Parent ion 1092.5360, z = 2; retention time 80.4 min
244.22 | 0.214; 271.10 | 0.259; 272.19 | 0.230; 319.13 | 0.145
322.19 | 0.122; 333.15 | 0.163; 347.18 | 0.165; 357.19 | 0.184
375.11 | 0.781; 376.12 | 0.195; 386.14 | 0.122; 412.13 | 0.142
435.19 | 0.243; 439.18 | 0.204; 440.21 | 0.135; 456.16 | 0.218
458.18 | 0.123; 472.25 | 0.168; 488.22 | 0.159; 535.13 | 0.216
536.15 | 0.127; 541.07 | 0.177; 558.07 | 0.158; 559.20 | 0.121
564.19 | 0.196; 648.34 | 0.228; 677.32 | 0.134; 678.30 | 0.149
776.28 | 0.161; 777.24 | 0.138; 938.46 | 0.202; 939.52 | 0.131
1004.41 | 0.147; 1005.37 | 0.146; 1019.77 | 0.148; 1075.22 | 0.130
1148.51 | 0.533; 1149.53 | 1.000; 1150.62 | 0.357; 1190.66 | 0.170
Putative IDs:
1) MGWLGDFNDPINFLELFR (strong)
Modifications: none
Molecular formula: C103H146N24O27S
Calculated mass: 2183.0510 Da
Mass error: +3.0 ppm
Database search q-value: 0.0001
Species: Bacillus subtilis
Neutral mass: 2183.057 Da
Stretches of unproven order: M1-W3, G5-D9, P10-I11, N12-F13, F17-R18
Assigned peaks: 322.19 y2, 435.19 y3, 564.19 y4, 677.32 y5, 938.46 y7, 1148.51 y9, 375.11 b3, 488.22 b4, 357.19 b3-H2O, 347.18 a3, 376.12 b3 M+1, 939.52 y7 M+1

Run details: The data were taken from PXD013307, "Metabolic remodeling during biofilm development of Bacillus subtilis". Sample species: Bacillus subtilis subsp. subtilis NCIB 3610 = ATCC 6051 = DSM 10. Conditions of this sample: strain: NCIB 3610; material: pellicle biofilm cells; time: 32 h. The peptides result from digestion with trypsin. Fragmentation by HCD. Low-resolution MS/MS; allow 0.5 m/z on fragment masses.